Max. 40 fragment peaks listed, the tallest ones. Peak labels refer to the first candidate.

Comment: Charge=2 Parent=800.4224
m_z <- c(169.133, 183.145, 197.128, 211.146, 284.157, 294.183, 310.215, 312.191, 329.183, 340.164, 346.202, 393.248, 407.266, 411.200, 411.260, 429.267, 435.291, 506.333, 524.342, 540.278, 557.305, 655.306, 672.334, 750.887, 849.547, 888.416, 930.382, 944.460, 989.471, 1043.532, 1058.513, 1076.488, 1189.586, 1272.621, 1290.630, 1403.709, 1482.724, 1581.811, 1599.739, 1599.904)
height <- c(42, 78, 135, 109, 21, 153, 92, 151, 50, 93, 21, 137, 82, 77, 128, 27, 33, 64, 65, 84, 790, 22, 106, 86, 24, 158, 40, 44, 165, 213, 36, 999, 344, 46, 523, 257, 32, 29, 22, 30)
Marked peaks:
169.13  a2
197.13  b2
211.15  internal PI
294.18  internal PIT-18
310.22  b3
312.19  internal PIT
329.18  y3-17
340.16  internal PNQ
346.20  y3
393.25  b4-18
411.20  internal PNQA
411.26  b4
506.33  b5-18
524.34  b5
540.28  y5-17
557.31  y5
655.31  y6-17
672.33  y6
750.89  y14^2
888.42  y8
989.47  y9
1043.53  b10
1076.49  y10
1189.59  y11
1272.62  y12-18
1290.63  y12
1403.71  y13
1482.72  y14-18
Hits:
1) VPITISTSEDPNQAK, probability 0.99
Modified residues: none | Chemical formula: C68H114N18O26 | Calculated mass: 1598.8152 Da | Error: +9.4 ppm | Bond coverage: 10 of 14 | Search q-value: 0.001 | From protein: Puromycin-sensitive aminopeptidase (NPEPPS, P55786) | Position in protein: 542-556

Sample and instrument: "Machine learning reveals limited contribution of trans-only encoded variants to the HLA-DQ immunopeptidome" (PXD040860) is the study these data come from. Sample: Homo sapiens. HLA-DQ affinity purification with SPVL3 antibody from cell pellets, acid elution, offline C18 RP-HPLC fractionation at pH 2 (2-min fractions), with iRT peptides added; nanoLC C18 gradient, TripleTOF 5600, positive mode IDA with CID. Recorded for this sample: run type: fraction series; strain: IHW09060; material: HLA-homozygous B lymphoblastoid cells; medium: RPMI with 15% fetal bovine serum and sodium pyruvate; extract: HLA-DQ-bound peptides (SPVL3 antibody affinity eluate); fraction: RP-HPLC fraction 18. The samples were not digested with a protease. Instrument of acquisition: TripleTOF 5600.